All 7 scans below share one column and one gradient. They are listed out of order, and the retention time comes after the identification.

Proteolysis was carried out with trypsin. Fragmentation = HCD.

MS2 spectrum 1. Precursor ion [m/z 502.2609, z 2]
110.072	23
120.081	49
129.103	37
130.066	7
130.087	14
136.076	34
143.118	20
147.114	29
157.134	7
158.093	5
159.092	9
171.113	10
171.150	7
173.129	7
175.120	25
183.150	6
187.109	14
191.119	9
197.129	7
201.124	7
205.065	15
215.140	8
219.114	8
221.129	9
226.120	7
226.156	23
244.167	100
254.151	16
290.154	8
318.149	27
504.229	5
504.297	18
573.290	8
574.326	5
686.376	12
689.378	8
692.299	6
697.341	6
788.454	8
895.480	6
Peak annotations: 147.114 (y(1)+), 244.167 (y(2)+), 573.290 (y(5)+), 686.376 (y(6)+), 205.065 (b(2)+), 318.149 (b(3)+), 129.103 (y(1)-H2O+), 130.087 (y(1)-NH3+), 226.156 (y(2)-H2O+), 254.151 (b(3)-CH4SO+), 290.154 (a(3)+)
Peptide: M[+15.9949]GIIDVDPK
Probability: 0.99
tR = 33.1 min

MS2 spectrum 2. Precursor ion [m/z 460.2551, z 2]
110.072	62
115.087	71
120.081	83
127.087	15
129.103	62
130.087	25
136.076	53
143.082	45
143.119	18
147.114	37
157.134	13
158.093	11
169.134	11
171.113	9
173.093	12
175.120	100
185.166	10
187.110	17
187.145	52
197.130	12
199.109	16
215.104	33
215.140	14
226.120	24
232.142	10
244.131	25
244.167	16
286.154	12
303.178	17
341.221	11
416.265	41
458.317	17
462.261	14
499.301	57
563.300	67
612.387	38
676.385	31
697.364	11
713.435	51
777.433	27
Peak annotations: 175.120 (y(1)+), 303.178 (y(2)+), 416.265 (y(3)+), 563.300 (y(4)+), 676.385 (y(5)+), 777.433 (y(6)+), 143.082 (b(2)+), 244.131 (b(3)+), 158.093 (y(1)-NH3+), 286.154 (y(2)-NH3+), 499.301 (y(4)-CH4SO+), 612.387 (y(5)-CH4SO+), 713.435 (y(6)-CH4SO+), 226.120 (b(3)-H2O+), 115.087 (a(2)+)
Peptide: AATLM[+15.9949]LQR
Probability: 0.99
tR = 21.1 min

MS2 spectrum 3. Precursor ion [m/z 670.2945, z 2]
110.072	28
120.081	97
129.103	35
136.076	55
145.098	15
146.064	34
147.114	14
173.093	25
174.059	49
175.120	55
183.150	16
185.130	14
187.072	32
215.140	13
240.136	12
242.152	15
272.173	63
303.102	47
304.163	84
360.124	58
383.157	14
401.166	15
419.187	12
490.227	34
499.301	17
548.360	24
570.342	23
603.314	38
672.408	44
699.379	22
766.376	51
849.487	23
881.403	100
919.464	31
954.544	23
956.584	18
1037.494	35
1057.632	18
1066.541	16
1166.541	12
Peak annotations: 175.120 (y(1)+), 304.163 (y(2)+), 419.187 (y(3)+), 490.227 (y(4)+), 603.314 (y(5)+), 766.376 (y(6)+), 881.403 (y(7)+), 1037.494 (y(9)+), 1166.541 (y(10)+), 174.059 (b(1)+), 303.102 (b(2)+), 360.124 (b(3)+), 146.064 (a(1)+), 185.130 (int. LA), 187.072 (int. EG), 401.166 (int. EGVD), 136.076 (immonium Y)
Peptide: [+42.0106]-MEGVDYLADER
Probability: 0.99
tR = 64.4 min

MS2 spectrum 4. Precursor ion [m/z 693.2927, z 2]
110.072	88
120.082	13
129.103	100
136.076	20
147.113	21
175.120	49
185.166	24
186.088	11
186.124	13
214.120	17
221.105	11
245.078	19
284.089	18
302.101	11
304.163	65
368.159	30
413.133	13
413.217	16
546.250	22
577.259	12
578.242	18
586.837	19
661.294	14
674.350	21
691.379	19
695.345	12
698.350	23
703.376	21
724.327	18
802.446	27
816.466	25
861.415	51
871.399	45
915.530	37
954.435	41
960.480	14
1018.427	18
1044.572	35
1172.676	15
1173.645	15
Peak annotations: 175.120 (y(1)+), 304.163 (y(2)+), 577.259 (y(5)+), 724.327 (y(6)+), 871.399 (y(7)+), 1018.427 (y(8)+), 578.242 (y(9)++), 368.159 (b(3)+), 954.435 (y(8)-CH4SO+), 546.250 (y(9)-CH4SO++), 661.294 (precursor-CH4SO++), 110.072 (immonium H), 120.082 (immonium F)
Peptide: TEHM[+15.9949]FFASDER
Probability: 0.99
tR = 19.2 min

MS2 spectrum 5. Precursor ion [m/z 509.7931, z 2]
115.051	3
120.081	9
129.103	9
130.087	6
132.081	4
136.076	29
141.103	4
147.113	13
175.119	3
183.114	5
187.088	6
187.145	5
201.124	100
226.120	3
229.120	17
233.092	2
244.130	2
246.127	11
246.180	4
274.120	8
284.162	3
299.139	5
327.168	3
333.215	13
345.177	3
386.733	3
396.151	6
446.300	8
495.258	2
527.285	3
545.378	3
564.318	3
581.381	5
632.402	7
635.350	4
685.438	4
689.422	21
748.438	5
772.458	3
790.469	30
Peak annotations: 147.113 (y(1)+), 246.180 (y(2)+), 333.215 (y(3)+), 446.300 (y(4)+), 632.402 (y(6)+), 689.422 (y(7)+), 790.469 (y(8)+), 229.120 (b(2)+), 129.103 (y(1)-H2O+), 130.087 (y(1)-NH3+), 772.458 (y(8)-H2O+), 386.733 (y(8)-H2O++), 201.124 (a(2)+), 226.120 (int. GSV-H2O), 244.130 (int. GSV), 345.177 (int. TGSV)
Peptide: DLTGSVLSVK
Probability: 0.99
tR = 45.0 min

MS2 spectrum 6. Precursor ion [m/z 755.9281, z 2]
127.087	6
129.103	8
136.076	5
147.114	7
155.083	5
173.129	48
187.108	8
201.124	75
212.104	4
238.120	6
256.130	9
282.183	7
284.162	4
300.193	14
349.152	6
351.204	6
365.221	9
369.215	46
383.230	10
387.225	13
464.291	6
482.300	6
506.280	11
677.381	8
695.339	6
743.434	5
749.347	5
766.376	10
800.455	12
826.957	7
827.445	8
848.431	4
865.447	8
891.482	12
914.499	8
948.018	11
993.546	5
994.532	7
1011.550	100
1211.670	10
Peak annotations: 147.114 (y(1)+), 743.434 (y(7)+), 800.455 (y(8)+), 914.499 (y(9)+), 1011.550 (y(10)+), 506.280 (y(10)++), 1211.670 (y(12)+), 201.124 (b(2)+), 300.193 (b(3)+), 387.225 (b(4)+), 129.103 (y(1)-H2O+), 993.546 (y(10)-H2O+), 994.532 (y(10)-NH3+), 282.183 (b(3)-H2O+), 369.215 (b(4)-H2O+), 482.300 (b(5)-H2O+), 173.129 (a(2)+), 127.087 (int. GP-CO), 155.083 (int. GP), 187.108 (int. VS), 212.104 (int. PN)
Peptide: TVVSIPNGPSELAVK
Probability: 0.99
tR = 47.1 min

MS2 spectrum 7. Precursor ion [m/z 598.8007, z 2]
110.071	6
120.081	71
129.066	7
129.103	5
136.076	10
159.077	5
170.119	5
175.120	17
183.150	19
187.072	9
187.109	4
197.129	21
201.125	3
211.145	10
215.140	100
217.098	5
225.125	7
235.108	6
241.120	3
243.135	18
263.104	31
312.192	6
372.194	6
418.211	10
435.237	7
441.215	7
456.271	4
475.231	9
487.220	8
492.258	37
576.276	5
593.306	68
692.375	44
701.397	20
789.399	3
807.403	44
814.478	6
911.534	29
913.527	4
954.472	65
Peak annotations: 175.120 (y(1)+), 435.237 (y(3)+), 492.258 (y(4)+), 593.306 (y(5)+), 692.375 (y(6)+), 807.403 (y(7)+), 954.472 (y(8)+), 243.135 (b(2)+), 418.211 (y(3)-NH3+), 475.231 (y(4)-NH3+), 576.276 (y(5)-NH3+), 789.399 (y(7)-H2O+), 225.125 (b(2)-H2O+), 372.194 (b(3)-H2O+), 487.220 (b(4)-H2O+), 215.140 (a(2)+), 159.077 (int. TG), 201.125 (int. VT), 235.108 (int. FD-CO), 263.104 (int. FD), 120.081 (immonium F), 136.076 (immonium Y)
Peptide: EIFDVTGPYR
Probability: 0.99
tR = 48.5 min